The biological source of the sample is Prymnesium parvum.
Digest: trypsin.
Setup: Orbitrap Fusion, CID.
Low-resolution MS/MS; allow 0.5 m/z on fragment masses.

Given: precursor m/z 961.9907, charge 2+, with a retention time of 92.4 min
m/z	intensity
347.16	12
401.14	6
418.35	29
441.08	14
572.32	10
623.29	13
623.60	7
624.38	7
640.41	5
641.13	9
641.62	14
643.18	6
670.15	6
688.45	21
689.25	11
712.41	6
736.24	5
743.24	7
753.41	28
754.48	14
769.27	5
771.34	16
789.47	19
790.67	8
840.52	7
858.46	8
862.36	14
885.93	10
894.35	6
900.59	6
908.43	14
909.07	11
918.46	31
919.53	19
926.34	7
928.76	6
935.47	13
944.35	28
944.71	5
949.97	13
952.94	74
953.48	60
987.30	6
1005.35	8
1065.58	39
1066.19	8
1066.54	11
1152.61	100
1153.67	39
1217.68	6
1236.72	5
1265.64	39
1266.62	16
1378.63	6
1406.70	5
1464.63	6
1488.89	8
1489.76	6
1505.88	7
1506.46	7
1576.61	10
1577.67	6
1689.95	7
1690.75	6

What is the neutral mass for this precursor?
The value is 1921.967 Da, the product of (m/z − 1.00728) and 2.

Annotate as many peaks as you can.
347.16 [y3] | 418.35 [y4] | 688.45 [y7] | 789.47 [y8] | 918.46 [y9] | 1065.58 [y10] | 1152.61 [y11] | 1265.64 [y12] | 862.36 [y18^2] | 401.14 [b5] | 771.34 [b9] | 858.46 [b10] | 1406.70 [b15] | 1689.95 [b18] | 900.59 [y9-18] | 441.08 [b6-17] | 640.41 [b8-18] | 753.41 [b9-18] | 840.52 [b10-18] | 1217.68 [b13-18] | 952.94 [prec-18^2] | 689.25 [y7 isotope] | 919.53 [y9 isotope] | 1153.67 [y11 isotope] | 1266.62 [y12 isotope] | 1690.75 [b18 isotope]

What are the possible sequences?
QASGGGSLLSFETGNVALSK (confidence 99%)

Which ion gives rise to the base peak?
m/z 1152.61: y11, the last 11 residues (SFETGNVALSK), charge 1+.